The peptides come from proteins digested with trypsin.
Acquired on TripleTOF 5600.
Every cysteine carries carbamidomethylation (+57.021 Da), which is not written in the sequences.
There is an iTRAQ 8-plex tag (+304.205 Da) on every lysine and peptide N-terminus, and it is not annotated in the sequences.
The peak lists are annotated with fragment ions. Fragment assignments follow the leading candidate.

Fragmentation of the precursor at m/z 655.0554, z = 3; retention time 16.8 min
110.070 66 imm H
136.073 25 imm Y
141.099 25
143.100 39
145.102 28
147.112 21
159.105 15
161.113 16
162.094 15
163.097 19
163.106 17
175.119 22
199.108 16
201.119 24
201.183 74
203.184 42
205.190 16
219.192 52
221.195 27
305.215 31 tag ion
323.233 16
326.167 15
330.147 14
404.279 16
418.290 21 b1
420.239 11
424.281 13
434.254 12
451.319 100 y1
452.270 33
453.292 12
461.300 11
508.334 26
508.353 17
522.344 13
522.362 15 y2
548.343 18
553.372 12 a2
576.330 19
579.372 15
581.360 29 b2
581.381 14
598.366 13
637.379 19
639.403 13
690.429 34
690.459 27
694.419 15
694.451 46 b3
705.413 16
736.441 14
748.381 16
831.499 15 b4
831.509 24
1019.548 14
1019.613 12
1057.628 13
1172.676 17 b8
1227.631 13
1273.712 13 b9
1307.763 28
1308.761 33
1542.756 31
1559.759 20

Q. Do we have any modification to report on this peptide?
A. No modifications to list.

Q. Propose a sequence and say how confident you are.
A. LYLHIGGNTPAAK - confident

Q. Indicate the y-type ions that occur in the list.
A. y1 and y2.

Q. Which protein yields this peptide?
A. Uncharacterized protein (Ahy_A10g049345, A0A445B6X0), residues 82 to 94.

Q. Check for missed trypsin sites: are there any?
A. Zero missed sites.

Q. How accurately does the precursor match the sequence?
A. The error is -3.5 ppm, given a calculated m/z of 655.0577.